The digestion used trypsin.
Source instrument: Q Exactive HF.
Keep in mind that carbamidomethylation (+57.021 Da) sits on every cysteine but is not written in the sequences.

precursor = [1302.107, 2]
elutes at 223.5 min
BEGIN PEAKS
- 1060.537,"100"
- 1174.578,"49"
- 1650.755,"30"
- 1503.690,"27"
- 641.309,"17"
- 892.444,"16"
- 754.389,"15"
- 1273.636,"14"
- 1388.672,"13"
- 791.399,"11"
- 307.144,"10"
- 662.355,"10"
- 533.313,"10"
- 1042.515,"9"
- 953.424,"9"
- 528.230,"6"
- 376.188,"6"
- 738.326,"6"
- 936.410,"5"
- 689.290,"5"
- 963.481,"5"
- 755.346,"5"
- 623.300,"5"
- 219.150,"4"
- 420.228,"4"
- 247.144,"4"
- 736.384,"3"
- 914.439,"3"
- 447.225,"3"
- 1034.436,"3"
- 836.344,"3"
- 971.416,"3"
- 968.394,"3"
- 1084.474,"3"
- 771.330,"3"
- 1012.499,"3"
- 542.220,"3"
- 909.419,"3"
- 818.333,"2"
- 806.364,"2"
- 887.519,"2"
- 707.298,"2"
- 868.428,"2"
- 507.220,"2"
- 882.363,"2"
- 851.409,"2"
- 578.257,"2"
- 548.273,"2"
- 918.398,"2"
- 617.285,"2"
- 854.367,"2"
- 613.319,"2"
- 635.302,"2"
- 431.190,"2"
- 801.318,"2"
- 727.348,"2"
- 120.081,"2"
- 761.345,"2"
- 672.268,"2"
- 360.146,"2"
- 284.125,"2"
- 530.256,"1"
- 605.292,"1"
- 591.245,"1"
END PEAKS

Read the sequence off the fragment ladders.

From precursor m/z 1302.107 and charge 2+, the neutral mass comes to 2602.199 Da.

For the y series, read from the C-terminus and start from water plus a proton (19.018):
y2 307.144: +288.126 = tentatively C(+57.02) + K, order unknown
y3 420.228: +113.084 = L/I
y4 533.313: +113.085 = L/I
y5 662.355: +129.042 = E
y6 791.399: +129.044 = E
y7 892.444: +101.045 = T
y8 963.481: +71.037 = A
y9 1060.537: +97.056 = P
y10 1174.578: +114.041 = N
y11 1273.636: +99.058 = V
y12 1388.672: +115.036 = D
y13 1503.690: +115.018 = D
y14 1650.755: +147.065 = F
From the final y ion to the whole peptide (MH+): 952.45 = a stretch of undetermined residues

Reading from the N-terminal end, the b series starts at a proton (1.007):
b2 247.144: +246.137 = tentatively F + V, order unknown
b3 376.188: +129.044 = E
b4 447.225: +71.037 = A
b5 548.273: +101.048 = T
b6 635.302: +87.029 = S
b8 806.364: +171.062 = tentatively G + N, order unknown

b 806.364 plus y 1650.755 differs from the neutral mass plus two protons by 147.09 = F

So far the sequence reads <gap 246.137>EATS<gap 171.062>FFDDVNPATEELL<gap 288.126>, with masses in place of the unread parts. Any L could be I.

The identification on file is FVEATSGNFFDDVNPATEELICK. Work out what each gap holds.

246.137: FV, 246.137 by calculation
171.062: GN, 171.064 by calculation
288.126: C[+57.0215]K, 288.126 by calculation
Peptide mass: 2602.190 Da (calculated).

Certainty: very strong, 99%
Fragment matches:
120.081,immonium F
219.150,a2
247.144,b2
307.144,y2
376.188,b3
420.228,y3
447.225,b4
528.230,internal-PATEE
530.256,b5-H2O
533.313,y4
548.273,b5
635.302,b6
662.355,y5
791.399,y6
806.364,b8
892.444,y7
936.410,b9-NH3
963.481,y8
1042.515,y9-H2O
1060.537,y9
1174.578,y10
1273.636,y11
1388.672,y12
1503.690,y13
1650.755,y14